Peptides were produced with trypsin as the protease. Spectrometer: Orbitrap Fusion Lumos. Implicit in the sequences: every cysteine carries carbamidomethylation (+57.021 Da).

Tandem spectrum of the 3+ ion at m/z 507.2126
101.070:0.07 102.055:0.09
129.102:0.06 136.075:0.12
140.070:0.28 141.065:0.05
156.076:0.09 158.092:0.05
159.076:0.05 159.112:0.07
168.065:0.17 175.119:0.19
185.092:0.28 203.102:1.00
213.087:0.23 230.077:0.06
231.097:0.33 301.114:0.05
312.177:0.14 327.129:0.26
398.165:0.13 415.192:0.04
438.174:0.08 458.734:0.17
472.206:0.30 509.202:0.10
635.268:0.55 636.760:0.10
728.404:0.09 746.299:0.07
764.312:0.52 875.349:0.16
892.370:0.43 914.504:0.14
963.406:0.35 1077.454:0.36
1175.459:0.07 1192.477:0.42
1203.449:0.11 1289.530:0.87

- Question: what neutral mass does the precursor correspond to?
  In daltons, 1518.616, from (m/z − 1.00728) × 3.

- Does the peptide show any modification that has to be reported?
  No reportable modification.

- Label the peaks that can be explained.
  175.119 y1, 312.177 y2, 472.206 y3, 635.268 y4, 764.312 y5, 892.370 y6, 963.406 y7, 1077.454 y8, 1192.477 y9, 398.165 y9^3+, 1289.530 y10, 231.097 b2, 158.092 y1-NH3, 746.299 y5-H2O, 875.349 y6-NH3, 438.174 y6-NH3^2+, 1175.459 y9-NH3, 636.760 y10-NH3^2+, 213.087 b2-H2O, 203.102 a2, 230.077 int(DN), 301.114 int(DNA), 327.129 int(PDN), 101.070 imm Q, 102.055 imm E, 136.075 imm Y

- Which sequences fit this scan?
  1. TEPDNAQEYCHR	99%